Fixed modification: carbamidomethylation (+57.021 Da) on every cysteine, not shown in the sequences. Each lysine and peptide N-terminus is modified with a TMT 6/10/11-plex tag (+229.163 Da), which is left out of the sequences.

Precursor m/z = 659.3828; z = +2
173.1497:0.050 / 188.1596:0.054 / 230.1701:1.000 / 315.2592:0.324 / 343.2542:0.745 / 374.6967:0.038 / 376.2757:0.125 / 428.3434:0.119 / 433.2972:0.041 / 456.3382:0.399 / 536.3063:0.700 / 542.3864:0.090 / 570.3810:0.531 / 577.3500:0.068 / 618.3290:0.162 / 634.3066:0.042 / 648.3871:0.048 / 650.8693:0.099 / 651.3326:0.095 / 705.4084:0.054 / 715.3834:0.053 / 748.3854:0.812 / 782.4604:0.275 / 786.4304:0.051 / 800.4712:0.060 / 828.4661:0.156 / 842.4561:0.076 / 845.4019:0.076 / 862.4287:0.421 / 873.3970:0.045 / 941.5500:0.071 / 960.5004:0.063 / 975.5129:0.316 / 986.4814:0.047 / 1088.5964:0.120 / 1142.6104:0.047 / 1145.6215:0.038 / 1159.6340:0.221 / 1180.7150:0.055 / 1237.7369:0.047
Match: LINPDCK
Confidence in the match: 99%
Runners-up: none
Modifications: only the fixed ones
Molecular formula: C52[13C]8H102N12[15N]2O16S
Monoisotopic mass: 1316.7528 Da
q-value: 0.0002
Order taken from the database: none
Explained peaks:
376.2757 y1
536.3063 y2
651.3326 y3
748.3854 y4
374.6967 y4(2+)
862.4287 y5
975.5129 y6
343.2542 b1
456.3382 b2
570.3810 b3
782.4604 b5
634.3066 y3-17
845.4019 y5-17
315.2592 a1
428.3434 a2
542.3864 a3
650.8693 prec-17(2+)
230.1701 cleaved tag

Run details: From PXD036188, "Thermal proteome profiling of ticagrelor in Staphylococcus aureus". The sample comes from Staphylococcus aureus. Experimental condition: tmt mix: ticagrelor doses and temperatures (2D thermal proteome profiling). The digesting enzyme was trypsin. Run on Q Exactive.